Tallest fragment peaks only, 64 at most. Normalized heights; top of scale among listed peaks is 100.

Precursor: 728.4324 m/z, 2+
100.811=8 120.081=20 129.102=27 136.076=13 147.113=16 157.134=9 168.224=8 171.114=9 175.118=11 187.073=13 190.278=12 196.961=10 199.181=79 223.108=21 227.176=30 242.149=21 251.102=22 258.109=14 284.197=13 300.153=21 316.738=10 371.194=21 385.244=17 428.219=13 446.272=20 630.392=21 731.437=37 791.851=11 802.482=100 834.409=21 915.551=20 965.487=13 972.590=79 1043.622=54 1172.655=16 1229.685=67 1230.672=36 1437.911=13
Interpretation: LLGEAGIATAIITGR, 0.99
Monoisotopic mass: 1454.8457 Da; Intensity explained: 70%; Cleavages seen: 10 of 14; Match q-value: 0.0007; Protein match: 3-deoxy-D-manno-octulosonate 8-phosphate phosphatase KdsC (C7S16_2996, A0AAW9D494); Residues: 53-67; Species: Burkholderia thailandensis; Neutral mass: 1454.850 Da; Order not fixed by the main ion series: A10-I11, I12-G14
Fragment matches: 175.118 [y1 +R]; 446.272 [y4 +ITG]; 630.392 [y6 +AI]; 731.437 [y7 +T]; 802.482 [y8 +A]; 915.551 [y9 +I]; 972.590 [y10 +G]; 1043.622 [y11 +A]; 1172.655 [y12 +E]; 1229.685 [y13 +G]; 227.176 [b2 +LL]; 284.197 [b3 +G]; 199.181 [a2]; 171.114 [int(LG)]; 187.073 [int(GE)]; 242.149 [int(AGI)]; 258.109 [int(GEA)]; 300.153 [int(LGE)]; 371.194 [int(LGEA)]; 385.244 [int(IITG)]

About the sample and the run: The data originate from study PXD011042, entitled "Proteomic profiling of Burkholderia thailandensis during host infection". The study covers Homo sapiens and Burkholderia thailandensis. Click reaction with biotin-alkyne and streptavidin enrichment; short SDS-PAGE lane cut into 10 bands, in-gel trypsin digestion; nanoLC C18 coupled to Q Exactive, data-dependent top-15, label-free spectral counting. Sample conditions: extract: total lysate (input); fraction: gel band 9. Peptides were produced with trypsin as the protease. Tandem mass spectra were obtained on Q Exactive.